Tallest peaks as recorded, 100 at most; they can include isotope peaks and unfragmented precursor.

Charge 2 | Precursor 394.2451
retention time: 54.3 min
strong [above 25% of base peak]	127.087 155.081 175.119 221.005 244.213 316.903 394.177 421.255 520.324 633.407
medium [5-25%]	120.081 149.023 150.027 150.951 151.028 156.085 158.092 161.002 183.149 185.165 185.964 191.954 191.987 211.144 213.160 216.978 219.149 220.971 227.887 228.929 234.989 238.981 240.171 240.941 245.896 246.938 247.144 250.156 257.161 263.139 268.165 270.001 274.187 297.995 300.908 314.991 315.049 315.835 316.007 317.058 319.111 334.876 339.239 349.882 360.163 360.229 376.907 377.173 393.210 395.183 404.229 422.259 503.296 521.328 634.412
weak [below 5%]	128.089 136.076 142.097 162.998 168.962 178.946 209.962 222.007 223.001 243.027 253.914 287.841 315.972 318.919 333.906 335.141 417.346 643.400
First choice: GPLVFVR (prob. 99%)
Mods: none
Monoisotopic mass: 786.4752 Da
Precursor error: +0.6 ppm
Backbone bonds with an ion: 5 of 6
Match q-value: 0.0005
Fragment ions: 175.12 -> y1+, 274.19 -> y2+, 421.26 -> y3+, 520.32 -> y4+, 633.41 -> y5+, 155.08 -> b2+, 268.17 -> b3+, 158.09 -> y1-NH3+, 257.16 -> y2-NH3+, 404.23 -> y3-NH3+, 503.30 -> y4-NH3+, 250.16 -> b3-H2O+, 127.09 -> a2+, 240.17 -> a3+, 183.15 -> int. PL-CO, 185.17 -> int. LV-CO, 211.14 -> int. PL, 213.16 -> int. LV, 219.15 -> int. VF-CO, 247.14 -> int. VF, 360.23 -> int. LVF, 120.08 -> imm(F), 128.09 -> a2+ isotope, 156.09 -> b2+ isotope, 422.26 -> y3+ isotope, 521.33 -> y4+ isotope, 634.41 -> y5+ isotope

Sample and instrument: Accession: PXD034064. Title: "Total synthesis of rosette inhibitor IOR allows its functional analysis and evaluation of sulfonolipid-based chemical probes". enzyme=trypsin.